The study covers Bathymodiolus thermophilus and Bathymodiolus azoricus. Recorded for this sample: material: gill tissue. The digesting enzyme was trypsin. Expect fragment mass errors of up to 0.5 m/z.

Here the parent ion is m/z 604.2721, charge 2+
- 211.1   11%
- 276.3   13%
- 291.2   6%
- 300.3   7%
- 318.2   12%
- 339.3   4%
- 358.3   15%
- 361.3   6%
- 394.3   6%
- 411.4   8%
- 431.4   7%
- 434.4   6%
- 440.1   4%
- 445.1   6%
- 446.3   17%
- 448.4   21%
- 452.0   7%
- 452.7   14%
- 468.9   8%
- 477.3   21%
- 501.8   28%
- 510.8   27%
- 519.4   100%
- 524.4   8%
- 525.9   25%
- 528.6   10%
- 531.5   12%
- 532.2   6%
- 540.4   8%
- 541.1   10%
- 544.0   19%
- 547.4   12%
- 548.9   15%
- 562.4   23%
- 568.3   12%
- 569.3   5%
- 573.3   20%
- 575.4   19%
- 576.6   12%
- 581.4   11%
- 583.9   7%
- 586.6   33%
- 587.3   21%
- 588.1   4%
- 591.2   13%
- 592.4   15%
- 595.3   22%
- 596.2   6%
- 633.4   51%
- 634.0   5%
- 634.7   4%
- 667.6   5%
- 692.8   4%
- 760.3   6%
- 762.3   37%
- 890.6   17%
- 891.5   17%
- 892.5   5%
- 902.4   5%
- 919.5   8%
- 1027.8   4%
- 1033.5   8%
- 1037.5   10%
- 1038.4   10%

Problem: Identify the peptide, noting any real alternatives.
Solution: {"AVM[Oxidation]QEANSADR": "99%"}

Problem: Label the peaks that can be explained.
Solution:
- 300.3: b3-H2O+
- 318.2: b3+
- 361.3: y3+
- 431.4: y4-NH3+
- 446.3: b4+
- 448.4: y4+
- 519.4: y9++
- 562.4: y5+
- 575.4: b5+
- 595.3: precursor-H2O++
- 633.4: y6+
- 760.3: b7+
- 762.3: y7+
- 890.6: y8+
- 1033.5: b10+
- 1037.5: y9+

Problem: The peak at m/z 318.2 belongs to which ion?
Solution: m/z: 318.2 | Ion: b3+ | Description: the first 3 residues (AVM), charge 1+